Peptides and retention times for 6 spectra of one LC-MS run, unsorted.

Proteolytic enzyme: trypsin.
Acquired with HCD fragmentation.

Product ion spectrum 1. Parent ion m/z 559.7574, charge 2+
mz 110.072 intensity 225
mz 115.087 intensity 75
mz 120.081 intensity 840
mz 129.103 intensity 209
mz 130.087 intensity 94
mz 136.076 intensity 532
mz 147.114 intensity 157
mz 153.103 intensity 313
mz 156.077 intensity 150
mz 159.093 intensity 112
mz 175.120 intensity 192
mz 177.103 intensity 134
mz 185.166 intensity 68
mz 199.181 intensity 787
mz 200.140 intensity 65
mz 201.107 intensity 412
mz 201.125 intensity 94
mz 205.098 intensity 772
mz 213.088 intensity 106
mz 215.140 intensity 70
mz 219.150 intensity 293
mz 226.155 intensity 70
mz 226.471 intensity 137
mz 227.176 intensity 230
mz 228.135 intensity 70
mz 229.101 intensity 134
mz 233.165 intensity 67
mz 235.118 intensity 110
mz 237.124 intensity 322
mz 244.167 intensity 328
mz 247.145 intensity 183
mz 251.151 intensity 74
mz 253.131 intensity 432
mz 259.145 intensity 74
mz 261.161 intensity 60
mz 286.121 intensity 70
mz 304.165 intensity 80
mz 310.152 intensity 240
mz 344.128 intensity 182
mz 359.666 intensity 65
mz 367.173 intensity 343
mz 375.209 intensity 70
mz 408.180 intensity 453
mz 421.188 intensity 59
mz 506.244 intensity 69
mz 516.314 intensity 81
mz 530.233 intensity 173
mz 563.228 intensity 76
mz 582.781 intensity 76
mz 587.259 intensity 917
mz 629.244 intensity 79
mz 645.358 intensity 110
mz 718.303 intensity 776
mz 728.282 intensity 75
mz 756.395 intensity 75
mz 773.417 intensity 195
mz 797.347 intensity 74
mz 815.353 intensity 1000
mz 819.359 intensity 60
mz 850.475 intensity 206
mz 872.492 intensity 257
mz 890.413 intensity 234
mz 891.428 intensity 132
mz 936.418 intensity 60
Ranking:
  FGVPMGYGGPH - very high
Ion assignments:
815.353 y8
587.259 y6
120.081 imm F
718.303 y7
205.098 b2
136.076 imm Y
408.180 y8++
253.131 y2
201.107 int(PM-CO)
367.173 y4
310.152 y3
110.072 imm H
530.233 y5
156.077 y1
177.103 a2
229.101 int(PM)
235.118 y2-H2O
304.165 b3
563.228 int(PMGYGG)
286.121 int(PMG)
Recorded at 41.9 min

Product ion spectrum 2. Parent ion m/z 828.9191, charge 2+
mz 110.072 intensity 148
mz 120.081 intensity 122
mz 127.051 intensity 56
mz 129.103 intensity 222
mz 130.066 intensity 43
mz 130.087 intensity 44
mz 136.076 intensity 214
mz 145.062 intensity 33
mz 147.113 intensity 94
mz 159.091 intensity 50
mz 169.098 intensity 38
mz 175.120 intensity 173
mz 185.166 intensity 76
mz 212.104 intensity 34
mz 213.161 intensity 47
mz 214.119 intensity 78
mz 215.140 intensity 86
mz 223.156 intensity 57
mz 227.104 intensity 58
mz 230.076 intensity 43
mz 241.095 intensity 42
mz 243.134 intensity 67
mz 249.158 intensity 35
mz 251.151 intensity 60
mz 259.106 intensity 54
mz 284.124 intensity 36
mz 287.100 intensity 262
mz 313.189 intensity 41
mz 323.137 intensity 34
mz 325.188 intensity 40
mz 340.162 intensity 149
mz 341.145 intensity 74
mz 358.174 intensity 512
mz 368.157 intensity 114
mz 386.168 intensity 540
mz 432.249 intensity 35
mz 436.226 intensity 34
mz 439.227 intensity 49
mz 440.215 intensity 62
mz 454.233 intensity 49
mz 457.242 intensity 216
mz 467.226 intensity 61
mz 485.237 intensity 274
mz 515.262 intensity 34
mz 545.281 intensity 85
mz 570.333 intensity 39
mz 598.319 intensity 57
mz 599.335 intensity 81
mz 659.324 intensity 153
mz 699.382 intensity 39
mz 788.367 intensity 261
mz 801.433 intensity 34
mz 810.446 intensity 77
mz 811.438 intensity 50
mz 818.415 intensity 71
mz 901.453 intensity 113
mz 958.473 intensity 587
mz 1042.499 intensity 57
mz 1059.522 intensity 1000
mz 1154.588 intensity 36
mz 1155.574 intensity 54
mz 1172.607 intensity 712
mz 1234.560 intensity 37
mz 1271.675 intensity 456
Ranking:
  N[+0.9840]GGGVVITGIENGGNAAR - very high
Ion assignments:
1059.522 y11
1172.607 y12
958.473 y10
386.168 b5
358.174 a5
1271.675 y13
485.237 b6
287.100 b4
788.367 y8
457.242 a6
175.120 y1
659.324 y7
368.157 b5-H2O
901.453 y9
215.140 int(IT)
545.281 y6
214.119 int(GGV)
185.166 int(VI-CO)
243.134 int(IE)
467.226 b6-H2O
598.319 b7
1042.499 y11-NH3
1155.574 y12-NH3
259.106 a4
213.161 int(VI)
230.076 b3
313.189 int(GGVV)
1154.588 y12-H2O
145.062 a2
Recorded at 47.3 min

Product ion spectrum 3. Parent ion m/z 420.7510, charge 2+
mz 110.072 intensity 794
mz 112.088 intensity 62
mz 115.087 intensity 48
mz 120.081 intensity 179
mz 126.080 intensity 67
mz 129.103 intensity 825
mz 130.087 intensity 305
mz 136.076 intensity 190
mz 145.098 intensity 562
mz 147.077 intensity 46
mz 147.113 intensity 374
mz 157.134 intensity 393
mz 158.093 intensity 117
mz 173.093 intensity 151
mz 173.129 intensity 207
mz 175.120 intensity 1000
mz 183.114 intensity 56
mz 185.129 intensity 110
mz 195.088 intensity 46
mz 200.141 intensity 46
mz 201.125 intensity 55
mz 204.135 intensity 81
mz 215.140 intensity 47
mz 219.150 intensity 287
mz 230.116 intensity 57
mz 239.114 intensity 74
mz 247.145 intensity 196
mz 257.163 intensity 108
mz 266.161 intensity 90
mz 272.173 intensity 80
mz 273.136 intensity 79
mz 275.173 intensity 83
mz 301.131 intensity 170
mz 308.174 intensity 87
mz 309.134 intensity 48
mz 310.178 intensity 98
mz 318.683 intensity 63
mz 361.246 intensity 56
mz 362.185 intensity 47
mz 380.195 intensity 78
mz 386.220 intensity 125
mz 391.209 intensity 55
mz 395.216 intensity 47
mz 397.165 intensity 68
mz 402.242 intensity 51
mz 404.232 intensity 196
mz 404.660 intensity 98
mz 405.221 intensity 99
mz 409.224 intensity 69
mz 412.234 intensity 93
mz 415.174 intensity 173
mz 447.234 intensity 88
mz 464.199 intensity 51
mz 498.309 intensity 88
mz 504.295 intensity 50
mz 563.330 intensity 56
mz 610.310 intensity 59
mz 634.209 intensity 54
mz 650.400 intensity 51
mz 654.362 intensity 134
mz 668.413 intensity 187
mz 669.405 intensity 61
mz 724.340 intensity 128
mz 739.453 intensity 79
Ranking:
  TAGIHTLK - very high
Ion assignments:
129.103 y1-H2O
110.072 imm H
145.098 a2
147.113 y1
130.087 y1-NH3
668.413 y6
173.093 b2
412.234 parent-NH3++
498.309 y4
308.174 int(GIH)
739.453 y7
409.224 int(GIHT)
230.116 b3
361.246 y3
650.400 y6-H2O
Recorded at 10.6 min

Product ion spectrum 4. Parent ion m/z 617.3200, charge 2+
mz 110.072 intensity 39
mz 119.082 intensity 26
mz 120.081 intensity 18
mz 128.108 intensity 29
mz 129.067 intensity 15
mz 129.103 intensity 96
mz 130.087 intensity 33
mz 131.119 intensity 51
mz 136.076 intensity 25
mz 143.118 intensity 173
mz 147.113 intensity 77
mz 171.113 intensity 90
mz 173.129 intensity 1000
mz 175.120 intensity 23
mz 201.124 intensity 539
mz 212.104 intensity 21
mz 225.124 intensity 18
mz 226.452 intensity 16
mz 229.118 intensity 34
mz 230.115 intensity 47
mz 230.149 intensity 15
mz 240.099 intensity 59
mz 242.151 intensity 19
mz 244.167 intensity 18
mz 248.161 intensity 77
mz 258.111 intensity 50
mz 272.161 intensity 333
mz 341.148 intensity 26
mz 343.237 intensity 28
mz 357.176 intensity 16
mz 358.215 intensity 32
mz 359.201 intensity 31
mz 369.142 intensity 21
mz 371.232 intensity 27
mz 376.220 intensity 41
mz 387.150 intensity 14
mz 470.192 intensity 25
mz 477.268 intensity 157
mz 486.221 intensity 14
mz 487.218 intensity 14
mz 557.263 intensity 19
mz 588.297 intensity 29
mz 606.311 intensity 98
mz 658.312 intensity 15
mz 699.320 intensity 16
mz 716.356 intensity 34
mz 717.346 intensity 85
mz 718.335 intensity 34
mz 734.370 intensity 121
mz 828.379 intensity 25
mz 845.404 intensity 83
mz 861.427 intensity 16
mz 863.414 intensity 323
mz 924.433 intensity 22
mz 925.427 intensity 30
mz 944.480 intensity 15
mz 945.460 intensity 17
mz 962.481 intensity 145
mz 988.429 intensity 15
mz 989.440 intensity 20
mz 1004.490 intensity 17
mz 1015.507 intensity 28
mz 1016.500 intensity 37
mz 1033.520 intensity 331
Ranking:
  SIAVEQETQTK - very high
Ion assignments:
173.129 a2
201.124 b2
272.161 b3
1033.520 y9
863.414 y7
143.118 int(AV-CO)
477.268 y4
962.481 y8
734.370 y6
606.311 y5
129.103 y1-H2O
171.113 int(AV)
717.346 y6-NH3
845.404 y7-H2O
147.113 y1
248.161 y2
240.099 int(EQ-H2O)
258.111 int(EQ)
230.115 int(TQ)
376.220 y3
1016.500 y9-NH3
229.118 int(VE)
716.356 y6-H2O
130.087 y1-NH3
588.297 y5-H2O
1015.507 y9-H2O
343.237 a4
371.232 b4
212.104 int(TQ-H2O)
369.142 int(EQE-H2O)
244.167 a3
945.460 y8-NH3
357.176 int(VEQ)
944.480 y8-H2O
230.149 y2-H2O
387.150 int(EQE)
486.221 int(VEQE)
487.218 int(QETQ)
Recorded at 16.1 min

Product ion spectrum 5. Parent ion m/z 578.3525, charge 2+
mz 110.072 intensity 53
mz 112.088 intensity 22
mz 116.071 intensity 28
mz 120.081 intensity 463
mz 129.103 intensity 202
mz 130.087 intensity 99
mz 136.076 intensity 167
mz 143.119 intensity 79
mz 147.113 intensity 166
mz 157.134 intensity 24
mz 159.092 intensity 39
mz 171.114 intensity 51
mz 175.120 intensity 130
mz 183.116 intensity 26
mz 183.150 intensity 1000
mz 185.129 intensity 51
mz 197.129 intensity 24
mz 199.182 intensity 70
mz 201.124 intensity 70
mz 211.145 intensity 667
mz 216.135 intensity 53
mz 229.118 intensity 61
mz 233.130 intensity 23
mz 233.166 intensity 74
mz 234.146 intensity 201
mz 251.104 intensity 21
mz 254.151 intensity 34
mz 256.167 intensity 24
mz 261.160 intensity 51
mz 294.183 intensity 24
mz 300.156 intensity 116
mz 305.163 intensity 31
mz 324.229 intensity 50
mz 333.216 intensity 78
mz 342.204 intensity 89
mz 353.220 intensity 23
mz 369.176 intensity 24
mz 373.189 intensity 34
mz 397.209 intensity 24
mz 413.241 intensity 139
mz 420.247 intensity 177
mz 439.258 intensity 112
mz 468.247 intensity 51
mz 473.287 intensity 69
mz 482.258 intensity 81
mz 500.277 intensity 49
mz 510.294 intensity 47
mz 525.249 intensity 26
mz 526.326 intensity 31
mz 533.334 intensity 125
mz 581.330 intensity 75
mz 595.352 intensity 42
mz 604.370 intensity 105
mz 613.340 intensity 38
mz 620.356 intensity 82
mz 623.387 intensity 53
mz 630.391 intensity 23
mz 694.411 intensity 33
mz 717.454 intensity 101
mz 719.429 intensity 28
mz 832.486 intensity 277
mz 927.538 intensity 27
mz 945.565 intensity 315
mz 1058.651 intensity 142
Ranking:
  PLIDLALSVSK - very high
Ion assignments:
183.150 a2
211.145 b2
945.565 y9
832.486 y8
129.103 y1-H2O
234.146 y2
420.247 y4
147.113 y1
1058.651 y10
413.241 int(IDLA)
533.334 y5
300.156 int(DLA)
439.258 b4
604.370 y6
717.454 y7
130.087 y1-NH3
342.204 int(LID)
333.216 y3
201.124 int(LS)
473.287 y9++
229.118 int(ID)
216.135 y2-H2O
185.129 int(LA)
324.229 b3
157.134 int(LA-CO)
Recorded at 60.8 min

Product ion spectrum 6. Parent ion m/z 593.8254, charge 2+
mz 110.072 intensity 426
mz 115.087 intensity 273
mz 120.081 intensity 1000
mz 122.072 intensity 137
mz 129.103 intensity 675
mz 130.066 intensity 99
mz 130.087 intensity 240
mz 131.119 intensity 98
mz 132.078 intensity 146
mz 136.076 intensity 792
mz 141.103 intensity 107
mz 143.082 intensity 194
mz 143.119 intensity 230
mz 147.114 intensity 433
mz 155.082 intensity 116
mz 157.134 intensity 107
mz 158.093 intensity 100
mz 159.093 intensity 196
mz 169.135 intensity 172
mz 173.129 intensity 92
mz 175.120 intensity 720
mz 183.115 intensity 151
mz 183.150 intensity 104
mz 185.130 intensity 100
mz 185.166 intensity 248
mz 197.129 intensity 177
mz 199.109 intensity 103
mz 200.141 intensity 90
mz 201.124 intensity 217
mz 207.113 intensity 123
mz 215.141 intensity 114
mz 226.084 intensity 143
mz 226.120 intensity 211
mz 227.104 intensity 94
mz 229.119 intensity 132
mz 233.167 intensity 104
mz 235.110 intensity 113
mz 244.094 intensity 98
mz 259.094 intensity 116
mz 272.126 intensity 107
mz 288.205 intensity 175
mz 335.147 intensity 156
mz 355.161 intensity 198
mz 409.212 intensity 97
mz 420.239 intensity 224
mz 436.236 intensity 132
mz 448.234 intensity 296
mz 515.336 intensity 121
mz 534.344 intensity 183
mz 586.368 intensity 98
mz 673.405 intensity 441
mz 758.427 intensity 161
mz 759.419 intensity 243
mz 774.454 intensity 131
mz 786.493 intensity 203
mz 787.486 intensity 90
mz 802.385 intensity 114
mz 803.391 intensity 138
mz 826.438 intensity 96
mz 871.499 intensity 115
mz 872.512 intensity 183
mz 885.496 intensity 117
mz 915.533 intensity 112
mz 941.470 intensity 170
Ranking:
  AAEEISAQVLR - very high
Ion assignments:
175.120 y1
673.405 y6
115.087 a2
786.493 y7
143.082 b2
288.205 y2
515.336 y4
915.533 y8
272.126 b3
158.093 y1-NH3
586.368 y5
Recorded at 51.1 min